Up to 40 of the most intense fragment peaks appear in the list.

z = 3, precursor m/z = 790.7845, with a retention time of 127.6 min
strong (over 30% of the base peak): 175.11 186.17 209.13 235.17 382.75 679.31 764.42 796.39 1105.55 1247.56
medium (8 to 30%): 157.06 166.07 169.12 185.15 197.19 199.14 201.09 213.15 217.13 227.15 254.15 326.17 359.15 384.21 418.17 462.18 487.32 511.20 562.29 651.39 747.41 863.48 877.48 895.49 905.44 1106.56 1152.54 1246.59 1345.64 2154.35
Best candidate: RPKEPAILAEISGIVSFGKETK, probability 90%
Modified residues: none
Cleavages seen: 8 of 21
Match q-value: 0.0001
Species: Escherichia coli
Marked peaks: 562.29 y5; 796.39 y7; 895.49 y8; 1152.54 y11; 254.15 b2; 511.20 b4; 679.31 b6; 1105.55 b10; 359.15 y3-H2O; 487.32 y4-H2O; 651.39 a6; 764.42 a7; 877.48 a8 or y8-H2O; 905.44 b8 or b17²⁺; 1106.56 b10+i

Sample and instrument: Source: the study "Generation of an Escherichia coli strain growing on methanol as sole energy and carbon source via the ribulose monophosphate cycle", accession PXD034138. The sample was obtained from Escherichia coli. Protein cleavage by trypsin. Acquisition was done on Orbitrap Fusion Lumos. Fragments were measured at unit resolution, so match them within 0.5 m/z.